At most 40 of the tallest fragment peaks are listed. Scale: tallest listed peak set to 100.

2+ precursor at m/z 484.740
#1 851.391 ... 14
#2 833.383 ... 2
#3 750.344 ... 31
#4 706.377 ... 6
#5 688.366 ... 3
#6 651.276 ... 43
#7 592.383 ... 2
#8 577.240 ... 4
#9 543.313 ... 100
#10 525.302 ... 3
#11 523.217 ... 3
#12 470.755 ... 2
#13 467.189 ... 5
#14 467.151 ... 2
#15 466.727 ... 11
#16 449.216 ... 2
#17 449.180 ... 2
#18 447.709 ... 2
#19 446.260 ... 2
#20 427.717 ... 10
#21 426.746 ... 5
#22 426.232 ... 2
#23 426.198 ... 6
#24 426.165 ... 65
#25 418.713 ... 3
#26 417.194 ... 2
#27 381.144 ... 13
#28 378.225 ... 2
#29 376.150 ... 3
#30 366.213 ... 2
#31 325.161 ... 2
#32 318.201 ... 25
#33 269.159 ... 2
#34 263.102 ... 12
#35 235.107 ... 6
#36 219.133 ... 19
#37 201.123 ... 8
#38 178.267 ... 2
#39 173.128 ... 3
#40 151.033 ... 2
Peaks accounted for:
543.313  y6
426.165  b3
651.276  b6
750.344  b7
318.201  y3
219.133  y2
851.391  b8
263.102  b2
201.123  y2-H2O
235.107  a2
706.377  y7
688.366  y7-H2O
525.302  y6-H2O
523.217  b4
446.260  y5
833.383  b8-H2O
426.232  int. PGAVT
Putative peptide: DFYPGAVTV, 99%
Molecular formula: C46H65N9O14; Theoretical neutral mass: 967.4651 Da; Intensity explained: 80%; Backbone bonds with an ion: 6 of 8; Precursor neutral mass: 967.465 Da

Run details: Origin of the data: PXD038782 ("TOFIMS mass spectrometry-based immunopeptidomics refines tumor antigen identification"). Sample source (organism): Homo sapiens. The study implements ion mobility timsTOF mass spectrometry for immunopeptidomics of HLA-presented peptides and compares it with orbitrap-based immunopeptidomics on benign and malignant primary samples of solid tissue and hematological origin. Benign tissue immunopeptidomes were used to build reference databases and to identify tumor antigens. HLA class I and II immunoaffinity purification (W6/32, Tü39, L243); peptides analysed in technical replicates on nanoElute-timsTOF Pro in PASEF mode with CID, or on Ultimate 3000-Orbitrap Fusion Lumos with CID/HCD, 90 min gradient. Experimental condition: extract: HLA ligand immunoaffinity purification; method: Orbitrap Fusion Lumos DDA. No enzymatic digestion preceded the measurement of these peptides. The peptide ions were fragmented by CID.